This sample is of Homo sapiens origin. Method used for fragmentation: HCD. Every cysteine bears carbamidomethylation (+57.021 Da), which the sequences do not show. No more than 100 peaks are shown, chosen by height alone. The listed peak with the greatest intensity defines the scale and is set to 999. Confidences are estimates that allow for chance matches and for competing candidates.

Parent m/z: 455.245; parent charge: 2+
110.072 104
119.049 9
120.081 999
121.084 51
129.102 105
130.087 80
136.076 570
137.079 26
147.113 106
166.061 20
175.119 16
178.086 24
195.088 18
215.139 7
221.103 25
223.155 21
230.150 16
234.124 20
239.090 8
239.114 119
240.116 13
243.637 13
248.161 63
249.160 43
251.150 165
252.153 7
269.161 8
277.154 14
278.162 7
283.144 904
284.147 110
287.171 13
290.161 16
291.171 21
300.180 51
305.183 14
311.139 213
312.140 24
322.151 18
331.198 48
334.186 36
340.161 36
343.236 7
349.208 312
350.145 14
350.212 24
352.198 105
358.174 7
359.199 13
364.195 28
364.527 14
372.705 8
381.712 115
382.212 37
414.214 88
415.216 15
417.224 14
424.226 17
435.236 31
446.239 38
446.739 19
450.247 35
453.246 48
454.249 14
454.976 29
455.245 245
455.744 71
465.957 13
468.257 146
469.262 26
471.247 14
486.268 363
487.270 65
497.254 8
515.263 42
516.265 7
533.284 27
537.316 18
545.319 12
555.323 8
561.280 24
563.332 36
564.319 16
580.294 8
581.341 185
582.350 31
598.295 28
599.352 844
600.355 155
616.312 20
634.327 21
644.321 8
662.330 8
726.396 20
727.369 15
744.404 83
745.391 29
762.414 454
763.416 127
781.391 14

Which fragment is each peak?
147.113 [y1 +K]; 248.161 [y2 +T]; 349.208 [y3 +T]; 486.268 [y4 +H]; 243.637 [y4 2+]; 599.352 [y5 +L]; 300.180 [y5 2+]; 762.414 [y6 +Y]; 381.712 [y6 2+]; 311.139 [b2 +FY]; 424.226 [b3 +L]; 561.280 [b4 +H]; 662.330 [b5 +T]; 129.102 [y1-H2O]; 130.087 [y1-NH3]; 230.150 [y2-H2O]; 331.198 [y3-H2O]; 468.257 [y4-H2O]; 581.341 [y5-H2O]; 291.171 [y5-H2O 2+]; 744.404 [y6-H2O]; 745.391 [y6-NH3]; 372.705 [y6-H2O 2+]; 644.321 [b5-H2O]; 283.144 [a2]; 533.284 [a4]; 446.239 [precursor-H2O 2+]; 455.245 [precursor 2+]; 221.103 [int HT-H2O]; 223.155 [int LH-CO]; 239.114 [int HT]; 249.160 [int YL-CO]; 251.150 [int LH]; 277.154 [int YL]; 322.151 [int HTT-H2O]; 334.186 [int LHT-H2O]; 340.161 [int HTT]; 352.198 [int LHT]; 414.214 [int YLH]; 453.246 [int LHTT]; 515.263 [int YLHT]; 110.072 [immonium H]; 120.081 [immonium F]; 136.076 [immonium Y]; 121.084 [immonium F 13C]; 137.079 [immonium Y 13C]; 240.116 [int HT 13C]; 252.153 [int LH 13C]; 284.147 [a2 13C]; 312.140 [b2 13C]; 350.212 [y3 13C]; 382.212 [y6 2+ 13C]; 415.216 [int YLH 13C]; 446.739 [precursor-H2O 2+ 13C]; 454.249 [int LHTT 13C]; 455.744 [precursor 2+ 13C]; 469.262 [y4-H2O 13C]; 487.270 [y4 13C]; 516.265 [int YLHT 13C]; 600.355 [y5 13C]; 763.416 [y6 13C]

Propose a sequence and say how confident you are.
FYLHTTK
Confidence: confident, 99%
Other possibilities: none close

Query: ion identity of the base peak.
The peak at m/z 120.081 comes from immonium F, that is, the immonium ion of phenylalanine.